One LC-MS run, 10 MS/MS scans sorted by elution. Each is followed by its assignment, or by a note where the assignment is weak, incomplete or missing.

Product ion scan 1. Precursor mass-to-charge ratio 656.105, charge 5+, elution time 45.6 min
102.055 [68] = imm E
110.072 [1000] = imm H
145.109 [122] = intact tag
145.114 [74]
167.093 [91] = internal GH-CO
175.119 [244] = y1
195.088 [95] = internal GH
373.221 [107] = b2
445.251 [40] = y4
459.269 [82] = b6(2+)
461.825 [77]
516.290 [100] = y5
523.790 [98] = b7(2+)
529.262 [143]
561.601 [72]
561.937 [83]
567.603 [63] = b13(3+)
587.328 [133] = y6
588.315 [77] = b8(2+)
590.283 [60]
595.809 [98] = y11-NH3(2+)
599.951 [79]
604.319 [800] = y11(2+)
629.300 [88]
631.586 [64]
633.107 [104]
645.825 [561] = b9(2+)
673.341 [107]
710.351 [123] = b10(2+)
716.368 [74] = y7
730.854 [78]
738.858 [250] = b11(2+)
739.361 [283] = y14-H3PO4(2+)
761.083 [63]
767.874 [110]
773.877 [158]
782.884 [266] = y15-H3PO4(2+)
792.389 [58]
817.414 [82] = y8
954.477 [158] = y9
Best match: [iTRAQ4plex]-IDASK[iTRAQ4plex]NEEDEGHSNSS[Phospho]PRHTEAAAAQR via the M+1 peak
Certainty: 90%
Could also be: [iTRAQ4plex]-IDASK[iTRAQ4plex]NEEDEGHSNS[Phospho]SPRHTEAAAAQR via the M+1 peak 5%
Precursor neutral mass: 3275.489 Da (M+1 peak) | Residues the ladder does not order: I1-D2, A3-N6, H12-S13, N14-S16, P17-R18, A24-Q26

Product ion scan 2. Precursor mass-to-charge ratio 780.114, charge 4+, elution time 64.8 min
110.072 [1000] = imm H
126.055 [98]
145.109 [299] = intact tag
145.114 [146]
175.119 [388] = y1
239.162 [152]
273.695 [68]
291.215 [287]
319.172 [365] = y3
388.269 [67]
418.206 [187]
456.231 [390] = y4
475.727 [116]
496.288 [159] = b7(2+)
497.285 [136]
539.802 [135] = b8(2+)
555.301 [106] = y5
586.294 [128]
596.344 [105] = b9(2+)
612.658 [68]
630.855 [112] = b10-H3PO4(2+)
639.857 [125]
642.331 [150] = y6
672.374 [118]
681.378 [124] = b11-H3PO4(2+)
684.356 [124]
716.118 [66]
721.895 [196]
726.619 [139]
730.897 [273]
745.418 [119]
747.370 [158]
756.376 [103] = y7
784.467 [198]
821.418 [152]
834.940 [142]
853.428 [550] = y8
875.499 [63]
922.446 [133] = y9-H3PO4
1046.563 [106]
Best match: [iTRAQ4plex]-LTSASK[iTRAQ4plex]DSLS[Phospho]THTSPSQS[Phospho]PNSVHGSR via the M+1 peak
Certainty: 35%
Could also be: [iTRAQ4plex]-LTSASK[iTRAQ4plex]DSLSTHTS[Phospho]PSQS[Phospho]PNSVHGSR via the M+1 peak 20%; [iTRAQ4plex]-LTSASK[iTRAQ4plex]DSLST[Phospho]HTSPSQS[Phospho]PNSVHGSR via the M+1 peak 20%; [iTRAQ4plex]-LTSASK[iTRAQ4plex]DSLSTHTSPS[Phospho]QS[Phospho]PNSVHGSR via the M+1 peak 10%
Precursor neutral mass: 3116.427 Da (M+1 peak)

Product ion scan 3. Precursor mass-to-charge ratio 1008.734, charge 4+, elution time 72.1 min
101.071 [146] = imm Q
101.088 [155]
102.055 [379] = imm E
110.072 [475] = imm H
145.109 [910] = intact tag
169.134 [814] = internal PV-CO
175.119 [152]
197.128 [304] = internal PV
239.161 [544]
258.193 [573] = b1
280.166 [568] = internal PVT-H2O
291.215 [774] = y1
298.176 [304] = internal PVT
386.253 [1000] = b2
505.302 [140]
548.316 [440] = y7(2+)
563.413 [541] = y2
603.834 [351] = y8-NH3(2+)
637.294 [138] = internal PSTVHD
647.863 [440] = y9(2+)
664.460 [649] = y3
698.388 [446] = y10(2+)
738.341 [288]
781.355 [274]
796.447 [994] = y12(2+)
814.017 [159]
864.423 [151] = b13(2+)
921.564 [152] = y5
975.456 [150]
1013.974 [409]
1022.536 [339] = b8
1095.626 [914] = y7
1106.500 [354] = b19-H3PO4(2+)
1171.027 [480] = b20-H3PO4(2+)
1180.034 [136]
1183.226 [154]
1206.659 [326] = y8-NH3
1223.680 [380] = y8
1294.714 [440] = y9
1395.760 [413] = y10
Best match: [iTRAQ4plex]-LQPSTVHDYRQEEGGS[Phospho]DGEEPVTAQSSEQTK[iTRAQ4plex]K[iTRAQ4plex] via the M+2 peak
Certainty: 70%
Could also be: [iTRAQ4plex]-LQPS[Phospho]TVHDYRQEEGGSDGEEPVTAQSSEQTK[iTRAQ4plex]K[iTRAQ4plex] via the M+2 peak 10%; [iTRAQ4plex]-LQPST[Phospho]VHDYRQEEGGSDGEEPVTAQSSEQTK[iTRAQ4plex]K[iTRAQ4plex] via the M+2 peak 5%
Precursor neutral mass: 4030.907 Da (M+2 peak)

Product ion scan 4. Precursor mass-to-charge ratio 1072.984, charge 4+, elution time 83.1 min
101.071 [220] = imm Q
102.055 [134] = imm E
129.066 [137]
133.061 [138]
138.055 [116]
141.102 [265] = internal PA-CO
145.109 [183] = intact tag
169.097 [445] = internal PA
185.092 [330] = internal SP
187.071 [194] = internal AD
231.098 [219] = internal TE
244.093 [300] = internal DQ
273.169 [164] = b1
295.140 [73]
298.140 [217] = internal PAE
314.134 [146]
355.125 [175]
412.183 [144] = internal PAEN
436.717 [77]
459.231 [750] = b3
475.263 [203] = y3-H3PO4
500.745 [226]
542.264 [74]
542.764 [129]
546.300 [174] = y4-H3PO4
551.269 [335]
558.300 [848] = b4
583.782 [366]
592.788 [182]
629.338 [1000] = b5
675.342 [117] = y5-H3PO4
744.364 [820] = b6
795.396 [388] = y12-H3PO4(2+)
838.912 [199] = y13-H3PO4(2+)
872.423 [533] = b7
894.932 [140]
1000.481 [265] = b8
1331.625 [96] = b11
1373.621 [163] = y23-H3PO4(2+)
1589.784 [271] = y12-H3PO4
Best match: [iTRAQ4plex]-QADVADQQTTELPAENGETENQSPASEEEK[iTRAQ4plex]EAK[iTRAQ4plex]S[Phospho]D via the M+1 peak
Certainty: 90%
Precursor neutral mass: 4287.907 Da (M+1 peak) | Residues the ladder does not order: A2-D3, T9-E11, L12-D35

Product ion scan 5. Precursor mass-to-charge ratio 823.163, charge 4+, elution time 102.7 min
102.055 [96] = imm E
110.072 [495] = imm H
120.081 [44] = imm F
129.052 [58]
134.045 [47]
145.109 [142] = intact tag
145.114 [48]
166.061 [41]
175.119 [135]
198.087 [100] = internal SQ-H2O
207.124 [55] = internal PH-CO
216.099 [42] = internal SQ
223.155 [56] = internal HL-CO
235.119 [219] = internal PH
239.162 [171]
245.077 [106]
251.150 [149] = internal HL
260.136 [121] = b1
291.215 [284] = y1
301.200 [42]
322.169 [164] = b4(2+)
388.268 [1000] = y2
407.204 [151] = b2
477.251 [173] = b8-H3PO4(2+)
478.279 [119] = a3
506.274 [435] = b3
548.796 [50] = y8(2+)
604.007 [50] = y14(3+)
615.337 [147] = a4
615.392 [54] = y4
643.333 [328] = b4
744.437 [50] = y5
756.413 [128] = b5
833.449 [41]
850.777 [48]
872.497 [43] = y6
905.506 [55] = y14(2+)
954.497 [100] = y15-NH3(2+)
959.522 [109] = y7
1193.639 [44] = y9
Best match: [iTRAQ4plex]-DFVHLGAS[Phospho]PDTN[Deamidated]GK[iTRAQ4plex]SSLPHSQENLPK[iTRAQ4plex] via the M+1 peak
Certainty: 80%
Could also be: [iTRAQ4plex]-DFVHLGAS[Phospho]PDTNGK[iTRAQ4plex]SSLPHSQENLPK[iTRAQ4plex] via the M+2 peak 10%
Precursor neutral mass: 3288.623 Da (M+1 peak)

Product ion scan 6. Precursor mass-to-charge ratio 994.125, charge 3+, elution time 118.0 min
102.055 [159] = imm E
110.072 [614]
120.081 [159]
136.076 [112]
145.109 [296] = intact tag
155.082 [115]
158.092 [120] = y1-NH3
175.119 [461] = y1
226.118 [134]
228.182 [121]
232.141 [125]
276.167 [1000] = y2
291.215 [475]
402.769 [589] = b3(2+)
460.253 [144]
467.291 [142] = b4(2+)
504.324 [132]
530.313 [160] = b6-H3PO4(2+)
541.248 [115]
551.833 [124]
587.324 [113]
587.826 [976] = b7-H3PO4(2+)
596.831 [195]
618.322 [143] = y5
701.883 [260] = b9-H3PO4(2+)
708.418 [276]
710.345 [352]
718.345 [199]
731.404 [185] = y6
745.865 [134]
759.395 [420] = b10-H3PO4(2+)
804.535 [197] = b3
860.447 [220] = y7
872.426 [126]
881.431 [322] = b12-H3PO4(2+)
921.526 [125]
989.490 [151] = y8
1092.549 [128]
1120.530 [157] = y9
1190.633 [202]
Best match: [iTRAQ4plex]-K[iTRAQ4plex]K[iTRAQ4plex]DEGS[Phospho]DIDDEDMEELLNDTR via the M+1 peak
Certainty: 99%
Precursor neutral mass: 2979.353 Da (M+1 peak) | Residues the ladder does not order: K1-D3, G5-D12, L17-D19

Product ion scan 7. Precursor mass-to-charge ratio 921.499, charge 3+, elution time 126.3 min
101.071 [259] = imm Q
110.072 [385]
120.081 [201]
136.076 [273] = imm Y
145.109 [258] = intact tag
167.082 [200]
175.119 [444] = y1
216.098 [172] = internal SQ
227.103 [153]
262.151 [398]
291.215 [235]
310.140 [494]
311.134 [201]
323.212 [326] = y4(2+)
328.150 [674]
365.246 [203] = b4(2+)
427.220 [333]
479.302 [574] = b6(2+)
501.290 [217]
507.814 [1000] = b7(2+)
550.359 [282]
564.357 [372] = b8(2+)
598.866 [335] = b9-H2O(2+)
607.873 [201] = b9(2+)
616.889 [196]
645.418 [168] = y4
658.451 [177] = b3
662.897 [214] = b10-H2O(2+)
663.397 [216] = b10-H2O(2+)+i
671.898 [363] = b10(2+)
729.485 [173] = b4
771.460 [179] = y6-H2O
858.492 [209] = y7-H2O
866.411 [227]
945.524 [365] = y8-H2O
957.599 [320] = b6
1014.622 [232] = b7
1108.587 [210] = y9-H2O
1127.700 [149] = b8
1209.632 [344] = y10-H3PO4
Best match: [iTRAQ4plex]-LK[iTRAQ4plex]QALN[Deamidated]GLSQLT[Phospho]YSSGSPTK[iTRAQ4plex]R
Certainty: 75%
Precursor neutral mass: 2761.475 Da

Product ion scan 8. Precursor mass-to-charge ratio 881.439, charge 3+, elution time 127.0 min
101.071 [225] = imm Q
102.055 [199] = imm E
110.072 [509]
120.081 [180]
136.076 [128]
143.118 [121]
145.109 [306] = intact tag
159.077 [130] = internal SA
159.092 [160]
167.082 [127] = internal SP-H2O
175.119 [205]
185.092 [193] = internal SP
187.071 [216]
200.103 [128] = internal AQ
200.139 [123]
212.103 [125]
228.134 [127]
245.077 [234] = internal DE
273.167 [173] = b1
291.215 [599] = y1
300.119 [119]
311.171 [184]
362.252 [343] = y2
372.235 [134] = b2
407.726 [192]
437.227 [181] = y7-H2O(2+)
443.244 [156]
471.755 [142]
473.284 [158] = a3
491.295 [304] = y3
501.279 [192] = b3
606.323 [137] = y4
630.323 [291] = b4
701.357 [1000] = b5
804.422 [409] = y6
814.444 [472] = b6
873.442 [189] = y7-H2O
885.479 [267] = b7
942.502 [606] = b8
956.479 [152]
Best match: [iTRAQ4plex]-QVQ[Deamidated]EAIAGIS[Phospho]SAAQATSPTDEAK[iTRAQ4plex]
Certainty: 90%
Precursor neutral mass: 2641.295 Da | Residues the ladder does not order: I9-S17, P18-T19

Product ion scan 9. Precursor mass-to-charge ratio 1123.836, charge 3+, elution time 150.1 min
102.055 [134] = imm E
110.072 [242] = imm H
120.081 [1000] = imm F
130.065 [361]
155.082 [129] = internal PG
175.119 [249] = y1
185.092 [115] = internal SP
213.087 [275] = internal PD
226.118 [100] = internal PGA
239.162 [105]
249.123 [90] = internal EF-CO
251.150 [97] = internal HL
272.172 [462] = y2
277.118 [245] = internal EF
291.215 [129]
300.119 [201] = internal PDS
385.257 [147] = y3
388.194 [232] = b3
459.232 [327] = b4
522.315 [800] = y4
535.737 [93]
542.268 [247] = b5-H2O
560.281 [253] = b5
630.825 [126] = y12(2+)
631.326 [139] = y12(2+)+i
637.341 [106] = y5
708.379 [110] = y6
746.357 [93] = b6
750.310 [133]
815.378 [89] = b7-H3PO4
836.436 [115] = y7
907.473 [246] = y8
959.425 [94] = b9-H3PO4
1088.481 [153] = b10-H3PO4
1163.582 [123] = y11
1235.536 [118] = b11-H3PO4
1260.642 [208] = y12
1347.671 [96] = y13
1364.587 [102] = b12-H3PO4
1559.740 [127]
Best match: [iTRAQ4plex]-GGEATWS[Phospho]GSEFEISFPDSPGAQAQADHLPR via the M+1 peak
Certainty: 55%
Could also be: [iTRAQ4plex]-GGEATWSGS[Phospho]EFEISFPDSPGAQAQADHLPR via the M+1 peak 45%
Precursor neutral mass: 3368.486 Da (M+1 peak)

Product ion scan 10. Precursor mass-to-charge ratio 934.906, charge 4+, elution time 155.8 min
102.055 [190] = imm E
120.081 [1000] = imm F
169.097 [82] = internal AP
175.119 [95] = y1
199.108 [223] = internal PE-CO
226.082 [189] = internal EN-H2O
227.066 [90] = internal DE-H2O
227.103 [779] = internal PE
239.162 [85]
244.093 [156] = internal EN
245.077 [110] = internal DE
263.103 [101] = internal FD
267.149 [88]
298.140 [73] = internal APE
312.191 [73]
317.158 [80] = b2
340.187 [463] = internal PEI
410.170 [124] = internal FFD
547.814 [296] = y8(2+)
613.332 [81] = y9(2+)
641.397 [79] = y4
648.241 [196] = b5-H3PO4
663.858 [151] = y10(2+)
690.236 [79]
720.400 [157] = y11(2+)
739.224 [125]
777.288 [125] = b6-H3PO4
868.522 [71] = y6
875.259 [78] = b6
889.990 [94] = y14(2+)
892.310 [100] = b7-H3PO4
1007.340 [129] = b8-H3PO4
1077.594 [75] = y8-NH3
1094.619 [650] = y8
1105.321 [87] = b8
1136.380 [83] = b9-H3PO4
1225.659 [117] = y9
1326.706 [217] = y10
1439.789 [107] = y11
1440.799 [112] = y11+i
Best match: [iTRAQ4plex]-GDM[Oxidation]S[Phospho]DEDDENEFFDAPEIITMPENLGHK[iTRAQ4plex]R via the M+1 peak
Certainty: 98%
Precursor neutral mass: 3735.595 Da (M+1 peak) | Residues the ladder does not order: G1-D2, M3-E6, E9-A15, P16-I18, P22-E23, N24-L25, G26-K28

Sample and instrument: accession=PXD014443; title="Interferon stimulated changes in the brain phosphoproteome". The sample originates from Mus musculus. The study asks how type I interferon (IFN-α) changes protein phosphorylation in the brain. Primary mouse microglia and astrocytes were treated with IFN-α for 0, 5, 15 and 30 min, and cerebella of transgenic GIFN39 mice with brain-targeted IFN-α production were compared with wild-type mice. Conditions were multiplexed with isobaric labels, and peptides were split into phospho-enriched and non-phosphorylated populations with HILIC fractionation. Recorded for this sample: material: primary astrocytes; extract: singly phosphorylated peptides; fraction: 2. The enzyme used for digestion was trypsin. The mass spectrometer used for acquisition was Q Exactive.